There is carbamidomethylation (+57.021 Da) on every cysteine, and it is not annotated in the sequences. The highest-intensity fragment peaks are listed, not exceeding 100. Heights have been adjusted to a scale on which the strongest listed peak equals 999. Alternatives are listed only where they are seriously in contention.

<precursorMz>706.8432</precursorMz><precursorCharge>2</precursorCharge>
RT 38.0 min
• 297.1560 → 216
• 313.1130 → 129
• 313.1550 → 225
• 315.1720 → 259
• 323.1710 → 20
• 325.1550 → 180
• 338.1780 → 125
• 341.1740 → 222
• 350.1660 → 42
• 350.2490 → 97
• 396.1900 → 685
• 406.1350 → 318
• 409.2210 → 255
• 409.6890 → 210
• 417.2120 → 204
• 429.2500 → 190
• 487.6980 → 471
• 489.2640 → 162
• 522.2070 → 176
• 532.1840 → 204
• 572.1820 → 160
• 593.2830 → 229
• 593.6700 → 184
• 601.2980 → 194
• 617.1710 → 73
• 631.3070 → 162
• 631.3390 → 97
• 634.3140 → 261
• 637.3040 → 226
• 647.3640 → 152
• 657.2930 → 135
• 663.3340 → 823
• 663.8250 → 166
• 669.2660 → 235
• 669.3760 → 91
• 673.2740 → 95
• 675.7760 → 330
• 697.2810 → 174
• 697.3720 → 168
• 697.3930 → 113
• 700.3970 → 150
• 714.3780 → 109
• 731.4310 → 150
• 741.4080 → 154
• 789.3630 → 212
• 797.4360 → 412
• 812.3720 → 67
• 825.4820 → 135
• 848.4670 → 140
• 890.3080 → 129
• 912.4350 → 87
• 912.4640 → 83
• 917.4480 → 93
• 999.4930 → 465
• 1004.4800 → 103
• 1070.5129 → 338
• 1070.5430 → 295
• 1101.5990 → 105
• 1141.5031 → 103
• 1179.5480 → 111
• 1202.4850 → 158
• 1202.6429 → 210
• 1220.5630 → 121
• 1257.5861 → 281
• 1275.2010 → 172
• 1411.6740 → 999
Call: SPSAASDGAFLAYR
Probability correct: 0.99
Theoretical neutral mass: 1411.6732 Da | Precursor mass error: -1.0 ppm | Protein's organism: Chlamydomonas reinhardtii
Fragment annotation:
663.33 y13^2
396.19 b5-H2O
999.49 y9
797.44 y7
1070.51 y10
409.22 y3
325.16 b4-H2O
338.18 y2
1220.56 b13-H2O
1004.48 b11
673.27 b8
669.38 y5
912.46 y8

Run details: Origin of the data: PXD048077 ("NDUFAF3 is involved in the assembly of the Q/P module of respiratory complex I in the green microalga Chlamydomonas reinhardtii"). The sample under study is from Chlamydomonas reinhardtii. The study asks how mitochondrial complex I, including the ferredoxin bridge and carbonic anhydrase domain, is assembled in Chlamydomonas reinhardtii, focusing on the assembly factor NDUFAF3. Mitochondria from a strain with C-terminally 3xFLAG-tagged NDUFAF3 were used for anti-FLAG immunoprecipitations, compared with wild-type mitochondria. Protein G immunoprecipitations with or without TYKY antibodies were also run, and interacting proteins were identified by mass spectrometry. Recorded for this sample: material: purified mitochondria; extract: immunoprecipitation eluate. Digestion was done with trypsin. MS instrument: Q Exactive.